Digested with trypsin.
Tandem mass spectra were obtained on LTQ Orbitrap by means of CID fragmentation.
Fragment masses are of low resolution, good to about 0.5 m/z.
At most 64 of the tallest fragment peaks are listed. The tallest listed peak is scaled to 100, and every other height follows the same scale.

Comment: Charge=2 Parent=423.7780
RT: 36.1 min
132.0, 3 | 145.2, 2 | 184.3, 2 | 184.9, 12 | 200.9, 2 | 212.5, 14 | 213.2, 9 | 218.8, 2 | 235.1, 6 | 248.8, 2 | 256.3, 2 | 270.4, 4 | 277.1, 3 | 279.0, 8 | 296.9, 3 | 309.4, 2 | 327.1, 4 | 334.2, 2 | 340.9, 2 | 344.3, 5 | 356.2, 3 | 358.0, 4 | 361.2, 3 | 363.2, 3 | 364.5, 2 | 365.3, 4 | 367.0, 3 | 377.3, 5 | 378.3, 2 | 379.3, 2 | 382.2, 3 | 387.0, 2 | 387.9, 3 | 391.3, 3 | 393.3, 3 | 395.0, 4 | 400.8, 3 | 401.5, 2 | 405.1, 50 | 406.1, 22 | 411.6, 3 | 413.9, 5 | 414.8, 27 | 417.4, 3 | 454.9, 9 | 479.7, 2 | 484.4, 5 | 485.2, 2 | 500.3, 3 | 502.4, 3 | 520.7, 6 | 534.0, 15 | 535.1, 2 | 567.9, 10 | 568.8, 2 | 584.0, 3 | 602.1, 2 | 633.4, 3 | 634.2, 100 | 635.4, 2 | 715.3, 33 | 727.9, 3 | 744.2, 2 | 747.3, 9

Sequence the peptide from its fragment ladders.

Precursor m/z 423.7780 at 2+ works out to 845.541 Da neutral mass.

y ladder, starting at 19.018 for water plus a proton, read from the C-terminus:
y1 132.0: +113.0 = L/I
y2 279.0: +147.0 = F
y 634.2: +355.2 = residues left unassigned
y 747.3: +113.1 = L/I
Difference between MH+ and the last y ion: 99.2 = V

The b series is read from the N-terminus and starts from a proton (1.007):
b2 213.2: +212.2 = a gap (could be D + P, or L/I + V, in either order)
b3 327.1: +113.9 = N
b4 454.9: +127.8 = K/Q
b5 567.9: +113.0 = L/I
b6 715.3: +147.4 = F
Last b ion to whole peptide (MH+, less water): 113.2 = L/I

Peptide matched to the spectrum: VINKIFL, computed mass 845.537 Da. Telling L from I or K from Q takes more than these masses.

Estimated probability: 98%
Fragment matches:
ion	m/z
y1	132.0
a2	184.9
b2	213.2
y2	279.0
b3	327.1
p-H2O++	414.8
b4	454.9
b5	567.9
b5 isotope	568.8
y5	634.2
y5 isotope	635.4
b6	715.3
y6	747.3